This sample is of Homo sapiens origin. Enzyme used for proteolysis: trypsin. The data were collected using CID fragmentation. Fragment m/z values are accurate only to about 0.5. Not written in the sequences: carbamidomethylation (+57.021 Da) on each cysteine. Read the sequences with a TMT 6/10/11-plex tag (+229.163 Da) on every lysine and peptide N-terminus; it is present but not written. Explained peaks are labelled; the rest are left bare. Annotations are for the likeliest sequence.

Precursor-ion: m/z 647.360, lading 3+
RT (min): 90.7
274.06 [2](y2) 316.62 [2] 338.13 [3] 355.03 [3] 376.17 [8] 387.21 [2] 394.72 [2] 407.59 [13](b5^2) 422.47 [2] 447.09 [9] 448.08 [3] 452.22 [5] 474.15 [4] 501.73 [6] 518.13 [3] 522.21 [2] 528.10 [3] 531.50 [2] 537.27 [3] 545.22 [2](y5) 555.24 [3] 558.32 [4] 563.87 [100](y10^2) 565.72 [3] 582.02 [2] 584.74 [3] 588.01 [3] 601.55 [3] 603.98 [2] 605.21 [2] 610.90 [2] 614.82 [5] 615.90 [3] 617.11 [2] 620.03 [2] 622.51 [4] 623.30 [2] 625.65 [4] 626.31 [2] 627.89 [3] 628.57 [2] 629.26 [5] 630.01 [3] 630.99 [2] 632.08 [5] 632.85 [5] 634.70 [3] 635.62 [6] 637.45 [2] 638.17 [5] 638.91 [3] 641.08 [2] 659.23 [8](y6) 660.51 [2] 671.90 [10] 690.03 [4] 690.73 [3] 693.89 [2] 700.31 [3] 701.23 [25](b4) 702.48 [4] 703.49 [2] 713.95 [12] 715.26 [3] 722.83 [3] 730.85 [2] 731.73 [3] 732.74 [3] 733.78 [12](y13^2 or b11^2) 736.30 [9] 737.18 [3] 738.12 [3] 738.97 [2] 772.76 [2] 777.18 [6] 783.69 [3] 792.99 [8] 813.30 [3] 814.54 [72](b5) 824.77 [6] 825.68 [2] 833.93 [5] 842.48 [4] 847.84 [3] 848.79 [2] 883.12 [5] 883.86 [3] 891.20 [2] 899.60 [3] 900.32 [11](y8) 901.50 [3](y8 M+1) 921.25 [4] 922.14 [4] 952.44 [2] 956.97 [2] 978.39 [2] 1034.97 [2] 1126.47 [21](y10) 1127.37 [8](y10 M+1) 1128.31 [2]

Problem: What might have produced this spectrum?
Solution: EDNLIPEQINASIVR, 0.99

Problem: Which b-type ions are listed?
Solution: b4 and b5.